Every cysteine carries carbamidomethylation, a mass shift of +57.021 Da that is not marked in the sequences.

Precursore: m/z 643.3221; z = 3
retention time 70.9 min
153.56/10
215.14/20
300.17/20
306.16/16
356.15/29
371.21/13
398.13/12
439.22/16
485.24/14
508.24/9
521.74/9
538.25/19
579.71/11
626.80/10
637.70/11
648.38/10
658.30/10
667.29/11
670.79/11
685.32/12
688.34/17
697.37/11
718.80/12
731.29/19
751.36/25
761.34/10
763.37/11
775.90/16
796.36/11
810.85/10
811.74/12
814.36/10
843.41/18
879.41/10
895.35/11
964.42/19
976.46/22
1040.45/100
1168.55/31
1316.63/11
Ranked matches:
1) EIALWFKPEEM(ox)VEYK | confident
Modified residues: oxidation on M11
Chemical formula: C91H134N18O26S
Monoisotopic mass: 1926.9437 Da
Error: +0.4 ppm
Bond coverage: 7 of 14
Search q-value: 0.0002
Observed mass: 1926.944 Da
Order not fixed by the main ion series: E1-I2, A3-L4, W5-F6, P8-E9, M11-V12, E13-K15
Explained peaks: 1040.45 = y8 | 1168.55 = y9 | 356.15 = int(PEE) | 751.36 = y11^2 | 976.46 = y8-CH4SO | 215.14 = a2 | 731.29 = int(PEEM(ox)VE) | 843.41 = y13^2 | 439.22 = y3 | 371.21 = int(ALW) | 685.32 = y5 | 879.41 = y7-CH4SO | 814.36 = y6

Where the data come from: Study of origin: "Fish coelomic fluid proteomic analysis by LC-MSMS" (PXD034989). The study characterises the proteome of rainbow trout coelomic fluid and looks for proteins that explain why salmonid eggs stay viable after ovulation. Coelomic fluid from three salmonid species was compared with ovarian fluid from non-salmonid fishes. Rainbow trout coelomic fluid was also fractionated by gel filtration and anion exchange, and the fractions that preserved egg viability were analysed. Proteolysis: trypsin. Recorded on timsTOF Pro.